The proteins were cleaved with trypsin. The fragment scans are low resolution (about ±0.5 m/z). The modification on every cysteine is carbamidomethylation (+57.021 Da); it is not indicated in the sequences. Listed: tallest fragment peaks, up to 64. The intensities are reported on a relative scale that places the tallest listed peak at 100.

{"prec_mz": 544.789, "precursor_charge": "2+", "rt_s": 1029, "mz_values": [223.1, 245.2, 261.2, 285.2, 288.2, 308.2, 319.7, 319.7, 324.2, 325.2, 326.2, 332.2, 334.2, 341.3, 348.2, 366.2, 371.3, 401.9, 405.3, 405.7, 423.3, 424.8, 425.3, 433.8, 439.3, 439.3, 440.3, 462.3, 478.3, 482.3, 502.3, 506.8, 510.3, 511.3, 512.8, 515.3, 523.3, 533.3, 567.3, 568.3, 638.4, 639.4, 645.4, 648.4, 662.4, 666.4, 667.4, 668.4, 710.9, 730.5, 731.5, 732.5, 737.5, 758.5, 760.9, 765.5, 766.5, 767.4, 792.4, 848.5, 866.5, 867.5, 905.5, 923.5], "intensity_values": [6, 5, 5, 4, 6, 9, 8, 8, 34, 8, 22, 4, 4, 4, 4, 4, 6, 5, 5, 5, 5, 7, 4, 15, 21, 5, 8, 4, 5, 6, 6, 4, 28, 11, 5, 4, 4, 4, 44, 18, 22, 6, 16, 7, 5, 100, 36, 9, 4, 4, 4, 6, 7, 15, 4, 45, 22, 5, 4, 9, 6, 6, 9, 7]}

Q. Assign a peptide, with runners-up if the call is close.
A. LTHLKGDTGF (0.95)

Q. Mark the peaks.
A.
b7: 765.5
y3 or a3: 324.2
b7 isotope: 766.5
y4: 439.3
b8^2: 433.8
b8-18: 848.5
b9-18: 905.5
b9: 923.5
y2: 223.1
b8: 866.5
y5-18: 478.3
b3-18: 334.2

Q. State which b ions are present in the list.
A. b7, b8 and b9.